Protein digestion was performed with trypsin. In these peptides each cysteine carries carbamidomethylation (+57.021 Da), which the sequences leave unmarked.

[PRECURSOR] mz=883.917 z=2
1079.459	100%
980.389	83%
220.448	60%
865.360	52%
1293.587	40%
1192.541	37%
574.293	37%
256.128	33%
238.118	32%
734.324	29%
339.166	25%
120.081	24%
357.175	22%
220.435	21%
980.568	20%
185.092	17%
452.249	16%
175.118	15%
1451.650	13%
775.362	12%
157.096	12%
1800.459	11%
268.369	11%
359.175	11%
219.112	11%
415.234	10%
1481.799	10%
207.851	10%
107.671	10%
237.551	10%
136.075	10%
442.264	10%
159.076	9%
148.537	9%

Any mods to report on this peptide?
None to report.

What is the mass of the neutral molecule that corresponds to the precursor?
1765.819 Da = 2 × (m/z − 1.00728).

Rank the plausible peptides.
FAPSATIVDMCPASSGR
How sure: 99%

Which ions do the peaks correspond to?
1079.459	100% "y10"
980.389	83% "y9"
220.448	60% "none"
865.360	52% "y8"
1293.587	40% "y12"
1192.541	37% "y11"
574.293	37% "y6"
256.128	33% "internal-APS"
238.118	32% "internal-APS-H2O"
734.324	29% "y7"
339.166	25% "none"
120.081	24% "F immonium"
357.175	22% "internal-PSAT"
220.435	21% "none"
980.568	20% "none"
185.092	17% "internal-PS"
452.249	16% "none"
175.118	15% "y1"
1451.650	13% "y14"
775.362	12% "none"
157.096	12% "internal-PS-CO"
1800.459	11% "none"
268.369	11% "none"
359.175	11% "none"
219.112	11% "b2"
415.234	10% "none"
1481.799	10% "none"
207.851	10% "none"
107.671	10% "none"
237.551	10% "none"
136.075	10% "none"
442.264	10% "none"
159.076	9% "internal-SA"
148.537	9% "none"

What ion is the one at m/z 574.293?
It is y6 at m/z 574.293: the last 6 residues (PASSGR), charge 1+.

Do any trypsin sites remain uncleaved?
None.

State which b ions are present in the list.
b2.

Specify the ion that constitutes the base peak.
That peak, m/z 1079.459, is y10: the last 10 residues (VDMCPASSGR), charge 1+.